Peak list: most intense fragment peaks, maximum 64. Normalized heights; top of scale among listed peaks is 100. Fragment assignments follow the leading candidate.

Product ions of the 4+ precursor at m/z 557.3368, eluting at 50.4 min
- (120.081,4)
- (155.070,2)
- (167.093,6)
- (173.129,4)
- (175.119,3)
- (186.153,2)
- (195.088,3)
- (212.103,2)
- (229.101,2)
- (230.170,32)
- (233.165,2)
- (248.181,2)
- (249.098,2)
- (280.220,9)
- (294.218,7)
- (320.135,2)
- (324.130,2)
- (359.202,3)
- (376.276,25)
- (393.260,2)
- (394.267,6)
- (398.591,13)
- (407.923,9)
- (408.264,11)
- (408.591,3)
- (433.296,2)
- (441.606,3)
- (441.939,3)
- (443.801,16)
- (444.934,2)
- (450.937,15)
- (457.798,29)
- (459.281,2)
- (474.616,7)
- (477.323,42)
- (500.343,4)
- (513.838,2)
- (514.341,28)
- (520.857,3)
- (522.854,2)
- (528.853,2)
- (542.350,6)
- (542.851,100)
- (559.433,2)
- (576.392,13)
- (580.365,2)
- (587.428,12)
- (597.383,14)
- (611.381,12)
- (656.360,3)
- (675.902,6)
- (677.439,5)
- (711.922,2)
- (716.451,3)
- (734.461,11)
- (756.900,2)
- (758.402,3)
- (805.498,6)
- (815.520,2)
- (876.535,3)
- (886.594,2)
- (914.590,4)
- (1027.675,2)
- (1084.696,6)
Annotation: internal GH-CO at 167.093; internal GH at 195.088; internal PM at 229.101; cleaved tag at 230.170; b1++ at 294.218; internal GHE at 324.130; y1 at 376.276; b7+++ at 407.923; b3++ at 408.264; b8+++ at 450.937; b4++ at 457.798; b9+++ at 474.616; y2 at 477.323; b5++ at 514.341; b6++ at 542.851; a1 at 559.433; y3 at 576.392; b1 at 587.428; b7++ at 611.381; b8++ at 675.902; y4 at 677.439; y5-H2O at 716.451; y5 at 734.461; y6 at 805.498; b3 at 815.520; y7 at 876.535; a4 at 886.594; b4 at 914.590; b5 at 1027.675; b6 at 1084.696
Top candidate: (tmt)-K(tmt)PMVLGHEAAGTVTK(tmt)
How sure: 0.99
Intensity explained: 75%
Bond coverage: 13 of 14
Species: Mus musculus
Measured neutral mass: 2225.318 Da

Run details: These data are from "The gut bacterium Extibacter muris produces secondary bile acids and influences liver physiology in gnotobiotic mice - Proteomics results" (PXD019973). Sample source (organism): Mus musculus. Sample details: material: liver. Digestion protease: trypsin. The instrument was Q Exactive HF.